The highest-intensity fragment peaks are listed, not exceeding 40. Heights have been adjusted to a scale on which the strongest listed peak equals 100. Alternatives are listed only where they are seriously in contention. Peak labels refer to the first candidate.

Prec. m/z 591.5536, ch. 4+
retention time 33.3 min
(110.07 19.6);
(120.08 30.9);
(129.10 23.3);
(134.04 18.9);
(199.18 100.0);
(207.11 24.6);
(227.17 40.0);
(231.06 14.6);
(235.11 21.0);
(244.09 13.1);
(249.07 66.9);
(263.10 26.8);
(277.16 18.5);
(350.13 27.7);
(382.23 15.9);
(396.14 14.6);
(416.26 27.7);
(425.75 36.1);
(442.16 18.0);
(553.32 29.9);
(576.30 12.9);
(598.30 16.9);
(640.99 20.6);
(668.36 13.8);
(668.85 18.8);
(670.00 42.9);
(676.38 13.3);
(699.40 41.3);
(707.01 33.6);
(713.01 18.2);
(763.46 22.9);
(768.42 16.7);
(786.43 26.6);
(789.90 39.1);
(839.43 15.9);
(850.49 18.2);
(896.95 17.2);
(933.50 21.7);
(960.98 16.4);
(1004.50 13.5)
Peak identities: y4 (416.26), y5 (553.32), y5^2 (277.16), y7 (763.46), y7^2 (382.23), y8 (850.49), y8^2 (425.75), y11^2 (576.30), y13^2 (668.85), y15^2 (789.90), y16^2 (839.43), y17^2 (896.95), y17^3 (598.30), y19^2 (960.98), y19^3 (640.99), y20^2 (1004.50), y20^3 (670.00), y21^3 (713.01), b2 (227.17), a2 (199.18), GAD internal (244.09), immonium H (110.07)
Interpretation: LLESGADVNQGKGQ[Deamidated]DSPLHAVAR (confidence 0.50); or LLESGADVN[Deamidated]QGKGQDSPLHAVAR (confidence 0.35); or LLESGADVNQ[Deamidated]GKGQDSPLHAVAR (confidence 0.15)
Positional isomers that this scan does not fully resolve.

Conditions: The sample was obtained from Homo sapiens. The proteins underwent trypsin digestion. Fragment ions were generated by HCD.